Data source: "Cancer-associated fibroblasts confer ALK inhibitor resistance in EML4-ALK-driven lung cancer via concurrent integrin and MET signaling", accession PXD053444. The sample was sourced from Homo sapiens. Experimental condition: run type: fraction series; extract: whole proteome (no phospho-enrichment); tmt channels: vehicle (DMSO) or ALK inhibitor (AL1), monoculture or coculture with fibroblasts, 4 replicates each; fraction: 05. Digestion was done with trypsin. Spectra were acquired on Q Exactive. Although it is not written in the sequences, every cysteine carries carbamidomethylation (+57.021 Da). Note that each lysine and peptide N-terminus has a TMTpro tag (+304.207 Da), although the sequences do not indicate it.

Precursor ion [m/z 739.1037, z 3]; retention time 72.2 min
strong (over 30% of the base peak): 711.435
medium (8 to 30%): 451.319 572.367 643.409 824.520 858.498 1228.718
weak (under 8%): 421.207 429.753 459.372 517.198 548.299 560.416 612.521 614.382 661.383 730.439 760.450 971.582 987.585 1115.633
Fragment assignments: 451.319 y1, 614.382 y2, 711.435 y3, 824.520 y4, 987.585 y5, 572.367 b3, 643.409 b4, 730.439 b5, 858.498 b6, 971.582 b7, 1115.633 b9, 1228.718 b10, 421.207 internal-SGLY
Candidate sequences: {"GPLASQISGLYLPYK": 0.99}
Modified residues: only the fixed ones | Elemental formula: C92[13C]14H169N19[15N]4O27 | Theoretical neutral mass: 2214.2909 Da | Precursor error: -0.8 ppm | Share of listed intensity explained: 91% | Species: Homo sapiens